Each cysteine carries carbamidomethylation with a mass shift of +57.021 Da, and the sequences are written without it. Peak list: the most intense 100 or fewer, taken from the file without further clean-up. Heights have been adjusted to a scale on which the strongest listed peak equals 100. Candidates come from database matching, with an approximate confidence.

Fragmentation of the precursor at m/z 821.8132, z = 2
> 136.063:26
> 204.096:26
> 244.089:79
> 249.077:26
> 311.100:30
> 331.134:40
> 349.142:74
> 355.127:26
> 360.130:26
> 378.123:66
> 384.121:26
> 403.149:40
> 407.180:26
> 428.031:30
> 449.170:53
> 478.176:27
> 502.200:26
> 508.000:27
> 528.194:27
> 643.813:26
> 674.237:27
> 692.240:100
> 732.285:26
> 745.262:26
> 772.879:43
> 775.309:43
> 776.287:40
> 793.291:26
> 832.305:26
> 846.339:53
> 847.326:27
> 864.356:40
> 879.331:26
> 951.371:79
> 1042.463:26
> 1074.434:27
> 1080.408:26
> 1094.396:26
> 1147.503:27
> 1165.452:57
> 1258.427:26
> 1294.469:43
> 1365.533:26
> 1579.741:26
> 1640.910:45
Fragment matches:
m/z 692.240: b6
m/z 951.371: y10
m/z 349.142: y4
m/z 378.123: b3
m/z 1165.452: b11
m/z 449.170: b4
m/z 846.339: b8-H2O
m/z 1294.469: b12
m/z 403.149: internal-TADD
m/z 776.287: b7-NH3
m/z 864.356: b8
m/z 478.176: y5
m/z 674.237: b6-H2O
m/z 847.326: b8-NH3
m/z 793.291: b7
m/z 832.305: y9-H2O
m/z 1080.408: y11
m/z 1094.396: b10
m/z 1365.533: b13
Candidate peptides:
1. DDFANETADDAEAGDS | 0.99
Modifications: none
Mass error: +12.4 ppm
Explained intensity: 51%
Bonds covered: 10 of 15
Protein: Small ribosomal subunit protein bS6 (rpsF, P0A4D1)
Protein's organism: Escherichia coli
Precursor neutral mass: 1641.612 Da

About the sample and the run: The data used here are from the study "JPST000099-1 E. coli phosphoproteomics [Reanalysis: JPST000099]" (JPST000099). Taxon: Escherichia coli. Conditions of this sample: extract: phosphopeptide enrichment. For digestion, trypsin was used. Measurements were performed with TripleTOF 5600 as the instrument.